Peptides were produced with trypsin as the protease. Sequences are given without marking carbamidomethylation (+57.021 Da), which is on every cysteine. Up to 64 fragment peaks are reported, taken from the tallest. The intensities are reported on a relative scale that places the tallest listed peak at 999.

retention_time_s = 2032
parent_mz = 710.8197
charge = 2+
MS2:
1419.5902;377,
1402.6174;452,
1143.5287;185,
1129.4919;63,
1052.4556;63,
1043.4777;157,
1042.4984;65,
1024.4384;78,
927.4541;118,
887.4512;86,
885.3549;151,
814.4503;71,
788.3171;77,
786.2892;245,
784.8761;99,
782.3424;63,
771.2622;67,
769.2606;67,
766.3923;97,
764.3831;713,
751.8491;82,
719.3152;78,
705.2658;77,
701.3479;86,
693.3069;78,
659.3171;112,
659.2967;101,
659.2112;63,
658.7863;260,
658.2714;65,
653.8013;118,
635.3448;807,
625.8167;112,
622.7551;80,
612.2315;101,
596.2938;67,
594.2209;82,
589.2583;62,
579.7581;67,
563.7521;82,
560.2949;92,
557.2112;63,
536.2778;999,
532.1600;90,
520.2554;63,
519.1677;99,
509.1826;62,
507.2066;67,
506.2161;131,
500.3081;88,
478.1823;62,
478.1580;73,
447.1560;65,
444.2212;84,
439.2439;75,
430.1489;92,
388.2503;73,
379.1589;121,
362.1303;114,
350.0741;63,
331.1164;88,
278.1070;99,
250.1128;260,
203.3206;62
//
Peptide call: NYTDYEVPYTR [secure, 99%]
Theoretical neutral mass: 1419.6307 Da
Precursor error: -4.1 ppm
Explained intensity: 48%
Backbone bonds with an ion: 7 of 10
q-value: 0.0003
Observed mass: 1419.625 Da
Specificity: one end was not made by the enzyme
Residues the ladder does not order: P8-R11
Marked peaks: a2 (250.11), b2 (278.11), b3-NH3 (362.13), b3 (379.16), internal DYEV (507.21), internal TDYE (509.18), y4 (536.28), y9-NH3²⁺ (563.75), y5 (635.34), y10²⁺ (653.80), y6 (764.38), b6-NH3 (769.26), b6 (786.29), b7 (885.35), y7 (927.45), y8 (1042.50), y9 (1143.53)